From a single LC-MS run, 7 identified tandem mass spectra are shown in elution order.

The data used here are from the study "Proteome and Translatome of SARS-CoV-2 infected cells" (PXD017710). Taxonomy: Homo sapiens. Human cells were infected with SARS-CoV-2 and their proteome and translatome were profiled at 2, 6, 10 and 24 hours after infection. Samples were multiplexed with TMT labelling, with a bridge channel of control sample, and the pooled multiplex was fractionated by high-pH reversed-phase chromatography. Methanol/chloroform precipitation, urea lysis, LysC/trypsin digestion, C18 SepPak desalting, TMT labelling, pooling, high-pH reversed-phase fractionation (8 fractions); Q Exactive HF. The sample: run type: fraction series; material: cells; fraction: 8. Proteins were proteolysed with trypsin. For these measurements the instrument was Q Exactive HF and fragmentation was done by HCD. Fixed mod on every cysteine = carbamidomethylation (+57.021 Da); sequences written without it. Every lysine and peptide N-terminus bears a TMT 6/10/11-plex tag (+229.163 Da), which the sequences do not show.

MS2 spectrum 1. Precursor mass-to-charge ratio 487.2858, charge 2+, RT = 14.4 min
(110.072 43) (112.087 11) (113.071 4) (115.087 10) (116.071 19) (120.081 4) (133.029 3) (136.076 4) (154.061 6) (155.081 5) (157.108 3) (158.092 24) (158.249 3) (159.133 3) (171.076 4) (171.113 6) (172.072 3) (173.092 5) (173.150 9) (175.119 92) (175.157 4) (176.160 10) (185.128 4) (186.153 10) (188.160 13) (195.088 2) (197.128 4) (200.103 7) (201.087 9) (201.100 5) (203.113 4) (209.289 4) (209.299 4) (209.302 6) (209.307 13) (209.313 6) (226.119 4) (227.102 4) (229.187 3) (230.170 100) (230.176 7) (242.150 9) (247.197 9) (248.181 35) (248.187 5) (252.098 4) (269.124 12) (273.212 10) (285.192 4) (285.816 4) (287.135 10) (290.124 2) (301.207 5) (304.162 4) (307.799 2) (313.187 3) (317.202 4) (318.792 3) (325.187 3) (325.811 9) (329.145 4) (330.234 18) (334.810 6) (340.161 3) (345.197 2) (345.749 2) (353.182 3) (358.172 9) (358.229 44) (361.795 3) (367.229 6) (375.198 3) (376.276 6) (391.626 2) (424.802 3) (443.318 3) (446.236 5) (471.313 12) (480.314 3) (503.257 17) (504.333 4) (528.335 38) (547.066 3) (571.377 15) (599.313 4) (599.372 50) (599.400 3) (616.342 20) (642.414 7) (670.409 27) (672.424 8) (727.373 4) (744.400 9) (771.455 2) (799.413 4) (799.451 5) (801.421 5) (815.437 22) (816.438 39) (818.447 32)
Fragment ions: 112.087: R-NH3 immonium, 157.108: y(1)-H2O, 158.092: y(1)-NH3, 175.119: y(1), 200.103: internal-GAA, 230.170: cleaved tag, 242.150: internal-LGA, 287.135: y(2)-NH3, 304.162: y(2), 313.187: internal-LGAA, 329.145: internal-GAAE, 330.234: a(1), 358.172: y(3)-NH3, 358.229: b(1), 375.198: y(3), 443.318: a(2), 446.236: y(4), 471.313: b(2), 503.257: y(5), 528.335: b(3), 571.377: a(4), 599.313: y(6)-NH3, 599.372: b(4), 616.342: y(6), 642.414: a(5), 670.409: b(5), 771.455: a(6), 799.451: b(6)
Peptide call: QLGAAER (confidence 99%)
PTMs: only the fixed ones | Intensity explained: 51% | Cleavages seen: 6 of 6 | Stretches of unproven order: none

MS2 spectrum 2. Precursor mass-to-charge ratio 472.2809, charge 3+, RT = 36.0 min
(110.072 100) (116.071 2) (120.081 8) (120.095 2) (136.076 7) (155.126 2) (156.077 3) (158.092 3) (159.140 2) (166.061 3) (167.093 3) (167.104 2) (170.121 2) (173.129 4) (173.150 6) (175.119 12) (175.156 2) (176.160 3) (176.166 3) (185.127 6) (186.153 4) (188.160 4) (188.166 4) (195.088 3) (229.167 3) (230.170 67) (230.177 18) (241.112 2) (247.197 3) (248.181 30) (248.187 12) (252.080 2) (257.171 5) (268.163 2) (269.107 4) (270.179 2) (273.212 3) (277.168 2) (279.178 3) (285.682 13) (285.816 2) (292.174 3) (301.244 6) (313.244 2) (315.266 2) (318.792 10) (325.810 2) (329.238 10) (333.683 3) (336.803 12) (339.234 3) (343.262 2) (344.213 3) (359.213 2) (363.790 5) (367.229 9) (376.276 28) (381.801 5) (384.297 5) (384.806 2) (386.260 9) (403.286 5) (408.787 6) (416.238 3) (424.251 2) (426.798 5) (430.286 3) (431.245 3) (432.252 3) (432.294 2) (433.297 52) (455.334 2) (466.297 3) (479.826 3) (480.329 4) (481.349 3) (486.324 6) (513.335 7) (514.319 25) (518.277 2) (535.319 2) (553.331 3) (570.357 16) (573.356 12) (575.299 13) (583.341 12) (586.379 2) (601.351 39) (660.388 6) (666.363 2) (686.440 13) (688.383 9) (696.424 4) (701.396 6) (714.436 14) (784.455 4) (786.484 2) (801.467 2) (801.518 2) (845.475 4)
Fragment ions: 110.072: H immonium, 167.093: internal-HG-CO, 195.088: internal-HG, 230.170: cleaved tag, 241.112: internal-MH-CO, 269.107: internal-MH, 277.168: y(3)-NH3++, 285.682: y(3)++, 301.244: a(1), 329.238: b(1), 376.276: y(1), 386.260: b(2), 433.297: y(2), 486.324: a(3), 514.319: b(3), 553.331: y(3)-NH3, 570.357: y(3), 573.356: a(4), 583.341: b(4)-H2O, 601.351: b(4), 686.440: a(5), 696.424: b(5)-H2O, 701.396: y(4), 714.436: b(5), 845.475: b(6)
Peptide call: VGQSIMHGK (confidence 99%)
PTMs: only the fixed ones | Intensity explained: 57% | Cleavages seen: 8 of 8 | Stretches of unproven order: none
Probably mixed in: NSSGLIVHK, 3+, precursor 471.63. Ions: 431.245: b(2), 513.335: y(2), 518.277: b(3), 575.299: b(4), 688.383: b(5), 801.467: b(6)

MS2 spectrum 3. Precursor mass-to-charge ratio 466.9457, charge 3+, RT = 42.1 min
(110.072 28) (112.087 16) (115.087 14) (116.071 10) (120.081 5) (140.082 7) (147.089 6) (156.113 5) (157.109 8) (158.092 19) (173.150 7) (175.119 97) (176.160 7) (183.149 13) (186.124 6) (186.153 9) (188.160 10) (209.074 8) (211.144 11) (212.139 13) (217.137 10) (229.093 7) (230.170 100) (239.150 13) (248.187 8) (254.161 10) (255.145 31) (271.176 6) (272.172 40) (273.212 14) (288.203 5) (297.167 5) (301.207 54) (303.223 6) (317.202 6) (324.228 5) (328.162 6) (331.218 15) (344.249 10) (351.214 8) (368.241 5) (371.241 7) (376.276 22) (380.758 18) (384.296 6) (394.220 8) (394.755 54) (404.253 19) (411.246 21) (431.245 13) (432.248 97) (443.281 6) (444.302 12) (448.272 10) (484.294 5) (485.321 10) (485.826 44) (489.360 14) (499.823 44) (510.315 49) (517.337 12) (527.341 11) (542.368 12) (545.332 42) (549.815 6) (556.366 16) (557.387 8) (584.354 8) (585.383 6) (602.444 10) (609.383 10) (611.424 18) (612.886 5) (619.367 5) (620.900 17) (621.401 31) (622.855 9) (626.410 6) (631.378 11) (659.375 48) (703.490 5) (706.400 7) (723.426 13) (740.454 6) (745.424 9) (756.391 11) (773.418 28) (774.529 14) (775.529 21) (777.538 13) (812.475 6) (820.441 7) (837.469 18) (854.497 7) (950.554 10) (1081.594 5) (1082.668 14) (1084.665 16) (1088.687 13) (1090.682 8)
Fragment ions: 112.087: R-NH3 immonium, 157.109: y(1)-H2O, 158.092: y(1)-NH3, 175.119: y(1), 229.093: internal-NN, 230.170: cleaved tag, 254.161: y(2)-H2O, 255.145: y(2)-NH3, 272.172: y(2), 273.212: a(1), 301.207: b(1), 328.162: internal-NNV, 404.253: a(2), 411.246: y(3)-NH3, 432.248: b(2), 484.294: y(8)++, 510.315: y(4)-NH3, 517.337: a(3), 527.341: y(4), 545.332: b(3), 549.815: y(9)++, 609.383: y(5)-NH3, 626.410: y(5), 631.378: a(4), 659.375: b(4), 723.426: y(6)-NH3, 740.454: y(6), 745.424: a(5), 756.391: b(5)-NH3, 773.418: b(5), 837.469: y(7)-NH3, 854.497: y(7), 950.554: y(8)-NH3, 1081.594: y(9)-NH3
Peptide call: AMLNNVVRPR (confidence 99%)
PTMs: only the fixed ones | Intensity explained: 51% | Cleavages seen: 8 of 9 | Stretches of unproven order: V7-R8

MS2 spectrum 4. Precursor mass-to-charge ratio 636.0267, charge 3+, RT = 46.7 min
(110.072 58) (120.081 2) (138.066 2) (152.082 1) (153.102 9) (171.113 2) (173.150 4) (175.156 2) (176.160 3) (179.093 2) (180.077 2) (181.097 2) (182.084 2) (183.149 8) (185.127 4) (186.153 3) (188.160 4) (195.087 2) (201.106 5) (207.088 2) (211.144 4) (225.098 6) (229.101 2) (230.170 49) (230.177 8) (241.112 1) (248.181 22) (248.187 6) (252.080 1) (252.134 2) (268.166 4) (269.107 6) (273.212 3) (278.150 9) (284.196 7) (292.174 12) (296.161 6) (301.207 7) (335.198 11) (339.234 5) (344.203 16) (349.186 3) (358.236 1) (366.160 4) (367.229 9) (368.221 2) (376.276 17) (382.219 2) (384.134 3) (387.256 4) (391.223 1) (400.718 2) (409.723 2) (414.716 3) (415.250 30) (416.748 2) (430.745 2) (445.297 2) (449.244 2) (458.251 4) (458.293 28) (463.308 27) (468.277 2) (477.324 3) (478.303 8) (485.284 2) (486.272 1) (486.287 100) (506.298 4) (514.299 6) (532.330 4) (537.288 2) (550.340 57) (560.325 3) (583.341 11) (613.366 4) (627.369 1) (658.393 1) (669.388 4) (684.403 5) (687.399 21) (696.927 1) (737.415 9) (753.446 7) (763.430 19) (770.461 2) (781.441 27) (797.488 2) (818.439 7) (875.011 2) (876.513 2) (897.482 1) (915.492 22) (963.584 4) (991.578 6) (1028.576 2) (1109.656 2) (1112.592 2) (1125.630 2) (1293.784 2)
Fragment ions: 110.072: H immonium, 183.149: internal-PL-CO, 201.106: internal-PM-CO, 207.088: internal-HS-H2O, 211.144: internal-PL, 225.098: internal-HS, 229.101: internal-PM, 230.170: cleaved tag, 241.112: internal-MH-CO, 269.107: internal-MH, 273.212: a(1), 278.150: internal-PPT-H2O, 296.161: internal-PPT, 301.207: b(1), 335.198: y(4)-H2O++, 344.203: y(4)++, 366.160: internal-PMH, 376.276: y(1), 387.256: a(2), 400.718: y(5)-H2O++, 409.723: y(5)++, 415.250: b(2), 445.297: y(2)-H2O, 449.244: y(6)-H2O++, 458.251: y(6)++, 458.293: a(3), 463.308: y(2), 468.277: b(3)-H2O, 486.287: b(3), 506.298: internal-PPTPL, 532.330: y(3)-H2O, 550.340: y(3), 583.341: b(4), 669.388: y(4)-H2O, 687.399: y(4), 737.415: y(12)-H2O++, 753.446: a(6), 763.430: b(6)-H2O, 781.441: b(6), 818.439: y(5), 897.482: y(6)-H2O, 915.492: y(6), 963.584: a(8), 991.578: b(8), 1028.576: y(7), 1125.630: y(8)
Peptide call: ANAPPTPLPMHSSK (confidence 99%)
PTMs: only the fixed ones | Intensity explained: 76% | Cleavages seen: 12 of 13 | Stretches of unproven order: P5-T6

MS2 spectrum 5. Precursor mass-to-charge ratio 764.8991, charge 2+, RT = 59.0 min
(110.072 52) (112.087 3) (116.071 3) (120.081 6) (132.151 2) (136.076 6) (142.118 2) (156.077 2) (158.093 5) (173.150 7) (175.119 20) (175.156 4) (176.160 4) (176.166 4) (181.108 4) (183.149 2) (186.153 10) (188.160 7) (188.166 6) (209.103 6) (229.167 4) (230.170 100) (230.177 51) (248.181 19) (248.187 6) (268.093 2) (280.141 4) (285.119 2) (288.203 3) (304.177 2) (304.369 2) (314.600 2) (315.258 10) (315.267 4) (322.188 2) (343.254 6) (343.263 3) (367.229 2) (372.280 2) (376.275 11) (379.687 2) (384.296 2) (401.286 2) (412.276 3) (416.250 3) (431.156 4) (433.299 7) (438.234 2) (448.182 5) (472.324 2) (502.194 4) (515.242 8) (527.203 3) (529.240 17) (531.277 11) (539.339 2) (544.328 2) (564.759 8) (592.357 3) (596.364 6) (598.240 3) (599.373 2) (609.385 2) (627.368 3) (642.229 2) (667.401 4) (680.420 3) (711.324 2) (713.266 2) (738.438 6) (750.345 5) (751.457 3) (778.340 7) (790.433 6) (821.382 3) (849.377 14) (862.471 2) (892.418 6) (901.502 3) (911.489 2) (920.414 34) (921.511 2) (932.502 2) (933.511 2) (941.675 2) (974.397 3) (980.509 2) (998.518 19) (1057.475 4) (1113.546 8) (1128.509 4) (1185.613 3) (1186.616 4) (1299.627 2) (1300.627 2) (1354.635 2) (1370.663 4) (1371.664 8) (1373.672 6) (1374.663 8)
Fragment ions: 110.072: H immonium, 112.087: R-NH3 immonium, 158.093: y(1)-NH3, 175.119: y(1), 230.170: cleaved tag, 280.141: internal-AAH, 288.203: y(2), 322.188: internal-HAI, 401.286: y(3), 416.250: b(1), 472.324: y(4), 529.240: b(7)++, 531.277: b(2), 564.759: b(8)++, 592.357: y(5)-NH3, 609.385: y(5), 680.420: y(6), 750.345: a(4), 751.457: y(7), 778.340: b(4), 821.382: a(5), 849.377: b(5), 892.418: a(6), 911.489: y(8), 920.414: b(6), 980.509: y(9)-H2O, 998.518: y(9), 1057.475: b(7), 1113.546: y(10), 1128.509: b(8)
Peptide call: WDSCAAHAILR (confidence 99%)
PTMs: only the fixed ones | Intensity explained: 51% | Cleavages seen: 10 of 10 | Stretches of unproven order: none

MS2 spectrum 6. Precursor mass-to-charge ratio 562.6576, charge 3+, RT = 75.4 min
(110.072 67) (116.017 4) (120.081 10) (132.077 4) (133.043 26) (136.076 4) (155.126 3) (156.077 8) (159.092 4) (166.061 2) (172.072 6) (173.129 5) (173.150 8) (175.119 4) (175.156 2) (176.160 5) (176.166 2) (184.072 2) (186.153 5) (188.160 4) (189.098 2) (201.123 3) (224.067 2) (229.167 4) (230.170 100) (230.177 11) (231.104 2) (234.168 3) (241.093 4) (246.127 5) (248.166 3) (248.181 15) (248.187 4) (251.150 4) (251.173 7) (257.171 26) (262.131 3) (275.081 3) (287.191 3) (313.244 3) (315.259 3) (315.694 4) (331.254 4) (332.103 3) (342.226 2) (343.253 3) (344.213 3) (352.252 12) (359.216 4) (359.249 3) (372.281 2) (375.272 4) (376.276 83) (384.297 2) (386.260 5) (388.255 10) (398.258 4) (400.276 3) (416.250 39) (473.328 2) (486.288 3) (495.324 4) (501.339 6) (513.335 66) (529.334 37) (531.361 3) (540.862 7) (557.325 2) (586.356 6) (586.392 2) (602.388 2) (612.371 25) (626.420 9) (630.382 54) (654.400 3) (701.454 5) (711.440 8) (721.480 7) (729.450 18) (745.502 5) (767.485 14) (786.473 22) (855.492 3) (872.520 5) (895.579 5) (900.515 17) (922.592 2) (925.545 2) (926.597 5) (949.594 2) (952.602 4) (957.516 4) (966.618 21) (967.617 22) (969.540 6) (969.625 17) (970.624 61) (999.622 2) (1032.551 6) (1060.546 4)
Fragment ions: 110.072: H immonium, 133.043: C(cam) immonium, 159.092: W immonium, 172.072: internal-GN, 173.129: internal-TV-CO, 201.123: internal-TV, 230.170: cleaved tag, 251.150: internal-LH, 257.171: y(2)++, 275.081: internal-NC, 332.103: internal-GNC, 359.249: y(1)-NH3, 376.276: y(1), 388.255: a(1), 416.250: b(1), 495.324: y(2)-H2O, 501.339: a(2), 513.335: y(2), 529.334: b(2), 602.388: a(3), 612.371: b(3)-H2O, 626.420: y(3), 630.382: b(3), 701.454: a(4), 711.440: b(4)-H2O, 729.450: b(4), 786.473: b(5), 872.520: a(6), 900.515: b(6), 957.516: y(6), 1032.551: a(7), 1060.546: b(7)
Peptide call: WITVGNCLHK (confidence 99%)
PTMs: only the fixed ones | Intensity explained: 63% | Cleavages seen: 9 of 9 | Stretches of unproven order: none

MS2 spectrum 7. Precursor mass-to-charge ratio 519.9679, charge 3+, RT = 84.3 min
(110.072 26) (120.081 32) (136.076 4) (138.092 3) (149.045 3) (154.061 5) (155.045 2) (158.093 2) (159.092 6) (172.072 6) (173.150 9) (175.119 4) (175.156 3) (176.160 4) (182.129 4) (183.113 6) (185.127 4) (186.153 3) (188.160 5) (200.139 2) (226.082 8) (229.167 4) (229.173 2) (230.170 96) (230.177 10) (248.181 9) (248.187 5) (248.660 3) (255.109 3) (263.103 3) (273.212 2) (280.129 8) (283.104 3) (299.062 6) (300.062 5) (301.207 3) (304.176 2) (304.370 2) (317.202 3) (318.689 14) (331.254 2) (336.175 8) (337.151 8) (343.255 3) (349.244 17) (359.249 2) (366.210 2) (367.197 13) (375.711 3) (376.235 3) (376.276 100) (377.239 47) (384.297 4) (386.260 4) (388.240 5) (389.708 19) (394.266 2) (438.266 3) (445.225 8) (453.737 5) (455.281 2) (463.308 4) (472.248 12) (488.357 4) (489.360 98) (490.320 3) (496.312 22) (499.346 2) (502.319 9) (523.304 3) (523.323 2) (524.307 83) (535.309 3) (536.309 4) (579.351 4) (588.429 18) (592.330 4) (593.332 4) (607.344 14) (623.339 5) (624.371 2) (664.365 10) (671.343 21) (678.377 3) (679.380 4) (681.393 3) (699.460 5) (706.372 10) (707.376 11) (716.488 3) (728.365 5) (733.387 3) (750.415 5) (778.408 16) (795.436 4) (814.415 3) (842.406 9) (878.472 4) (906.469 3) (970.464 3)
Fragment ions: 120.081: F immonium, 172.072: internal-GN, 230.170: cleaved tag, 349.244: a(1), 359.249: y(1)-NH3, 376.276: y(1), 377.239: b(1), 489.360: y(2), 496.312: a(2), 524.307: b(2), 588.429: y(3), 607.344: b(3)-CH4SO, 664.365: b(4)-CH4SO, 671.343: b(3), 699.460: y(4)-NH3, 716.488: y(4), 728.365: b(4), 778.408: b(5)-CH4SO, 814.415: a(5), 842.406: b(5), 906.469: b(6)-CH4SO, 970.464: b(6)
Peptide call: FFM[Oxidation]GNQVLK (confidence 99%)
PTMs: oxidation on M3 | Intensity explained: 61% | Cleavages seen: 8 of 8 | Stretches of unproven order: none